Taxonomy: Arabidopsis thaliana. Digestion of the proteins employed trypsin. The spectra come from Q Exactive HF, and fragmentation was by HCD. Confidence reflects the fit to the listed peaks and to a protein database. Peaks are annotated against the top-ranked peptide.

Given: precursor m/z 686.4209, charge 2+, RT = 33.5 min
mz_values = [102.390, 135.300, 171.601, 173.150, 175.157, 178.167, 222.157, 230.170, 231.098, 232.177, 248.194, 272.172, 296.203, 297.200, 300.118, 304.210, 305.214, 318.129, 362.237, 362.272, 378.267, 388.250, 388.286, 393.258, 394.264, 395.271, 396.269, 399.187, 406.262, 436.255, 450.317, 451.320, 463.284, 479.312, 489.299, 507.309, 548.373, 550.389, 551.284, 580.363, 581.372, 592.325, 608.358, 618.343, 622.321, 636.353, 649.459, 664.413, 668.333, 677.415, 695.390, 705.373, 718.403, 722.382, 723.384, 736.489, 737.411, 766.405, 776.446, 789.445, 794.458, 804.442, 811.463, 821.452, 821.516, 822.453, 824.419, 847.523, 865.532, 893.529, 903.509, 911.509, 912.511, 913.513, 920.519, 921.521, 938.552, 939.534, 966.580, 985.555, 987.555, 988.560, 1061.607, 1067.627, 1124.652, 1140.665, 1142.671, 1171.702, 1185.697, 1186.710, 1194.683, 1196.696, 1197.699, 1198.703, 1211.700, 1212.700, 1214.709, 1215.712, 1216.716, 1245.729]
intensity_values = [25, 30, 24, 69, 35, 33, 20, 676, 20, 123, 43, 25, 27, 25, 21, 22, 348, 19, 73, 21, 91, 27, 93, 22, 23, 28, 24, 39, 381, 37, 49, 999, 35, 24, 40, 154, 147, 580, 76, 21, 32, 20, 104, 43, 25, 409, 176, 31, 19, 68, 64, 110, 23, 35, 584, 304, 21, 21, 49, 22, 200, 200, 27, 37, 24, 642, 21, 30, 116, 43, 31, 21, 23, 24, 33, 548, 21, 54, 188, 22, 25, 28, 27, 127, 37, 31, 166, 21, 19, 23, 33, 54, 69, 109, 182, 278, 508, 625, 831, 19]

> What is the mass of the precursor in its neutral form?
Subtract 1.00728 from the m/z and multiply the result by 2: 1370.827 Da.

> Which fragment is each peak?
y1 451.320
y2 550.389
y3 649.459
y4 736.489
y5 865.532
y6 966.580
b1 406.262
b2 507.309
b3 636.353
b4 723.384
b5 822.453
b6 921.521
y5-H2O 847.523
b2-H2O 489.299
b3-H2O 618.343
b4-H2O 705.373
b5-H2O 804.442
b6-H2O 903.509
a1 378.267
a2 479.312
a3 608.358
a4 695.390
a5 794.458
a6 893.529
p-H2O^2+ 677.415
int TE 231.098
int TES-H2O 300.118
int TES 318.129
cleaved tag 305.214

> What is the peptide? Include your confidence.
(+304.21)-TTESVVK(+304.21)
Match probability: 99%

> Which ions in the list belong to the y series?
y1, y2, y3, y4, y5 and y6.

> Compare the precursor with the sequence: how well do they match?
The theoretical value, m/z 686.4206, yields a relative error of +0.5 ppm.